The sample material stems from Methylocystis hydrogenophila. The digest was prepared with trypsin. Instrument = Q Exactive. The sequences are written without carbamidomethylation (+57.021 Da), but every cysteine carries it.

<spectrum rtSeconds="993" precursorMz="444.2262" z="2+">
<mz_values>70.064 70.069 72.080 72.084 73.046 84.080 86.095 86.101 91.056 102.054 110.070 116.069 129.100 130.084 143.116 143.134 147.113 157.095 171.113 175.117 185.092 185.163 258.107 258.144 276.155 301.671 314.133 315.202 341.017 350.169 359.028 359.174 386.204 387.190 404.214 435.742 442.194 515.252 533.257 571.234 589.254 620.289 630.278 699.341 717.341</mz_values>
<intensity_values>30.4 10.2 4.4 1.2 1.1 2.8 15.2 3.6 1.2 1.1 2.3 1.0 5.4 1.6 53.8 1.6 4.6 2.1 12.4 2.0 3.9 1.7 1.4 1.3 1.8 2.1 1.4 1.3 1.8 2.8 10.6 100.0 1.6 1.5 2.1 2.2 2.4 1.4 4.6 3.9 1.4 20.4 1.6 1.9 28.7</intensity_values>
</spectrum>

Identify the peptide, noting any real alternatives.
GLPSEQEK
Chance of being right: 99%

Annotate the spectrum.
70.064 -> immonium P | 84.080 -> immonium K-NH3 | 86.095 -> immonium L/I | 102.054 -> immonium E | 130.084 -> y1-NH3 | 143.116 -> a2 | 147.113 -> y1 | 157.095 -> internal PS-CO | 171.113 -> b2 | 185.092 -> internal PS | 258.107 -> internal EQ | 258.144 -> y2-H2O | 276.155 -> y2 | 314.133 -> internal PSE | 350.169 -> y6-H2O 2+ | 359.174 -> y6 2+ | 386.204 -> y3-H2O | 387.190 -> y3-NH3 | 404.214 -> y3 | 442.194 -> internal PSEQ | 533.257 -> y4 | 571.234 -> internal PSEQE | 620.289 -> y5 | 717.341 -> y6